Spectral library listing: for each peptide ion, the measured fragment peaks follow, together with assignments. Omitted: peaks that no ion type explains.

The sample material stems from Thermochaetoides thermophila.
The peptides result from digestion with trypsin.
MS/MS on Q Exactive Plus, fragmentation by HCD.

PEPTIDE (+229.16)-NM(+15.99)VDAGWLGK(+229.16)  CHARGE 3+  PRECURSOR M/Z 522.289
```text
1. 159.0912 = 45 immonium W
2. 216.1127 = 4 int GW-CO
3. 230.1697 = 6 cleaved tag
4. 244.1072 = 5 int GW
5. 273.6936 = 2 y_3++
6. 344.2121 = 2 b_1
7. 358.2196 = 1 y_4-NH3++
8. 376.2746 = 11 y_1
9. 433.2959 = 100 y_2
10. 491.2475 = 8 b_2
11. 526.3182 = 1 b_3-CH4SO
12. 546.3801 = 40 y_3
13. 562.3197 = 1 a_3
14. 590.3162 = 4 b_3
15. 641.3430 = 7 b_4-CH4SO
16. 705.3433 = 15 b_4
17. 712.3820 = 4 b_5-CH4SO
18. 732.4598 = 3 y_4
19. 748.3845 = 1 a_5
20. 769.4033 = 15 b_6-CH4SO
21. 776.3802 = 11 b_5
22. 789.4819 = 3 y_5
23. 805.4067 = 1 a_6
24. 815.3907 = 2 b_6-H2O
25. 833.4014 = 51 b_6
26. 860.5171 = 1 y_6
27. 955.4818 = 4 b_7-CH4SO
28. 991.4853 = 6 a_7
29. 1019.4807 = 12 b_7
```
Confidence: very high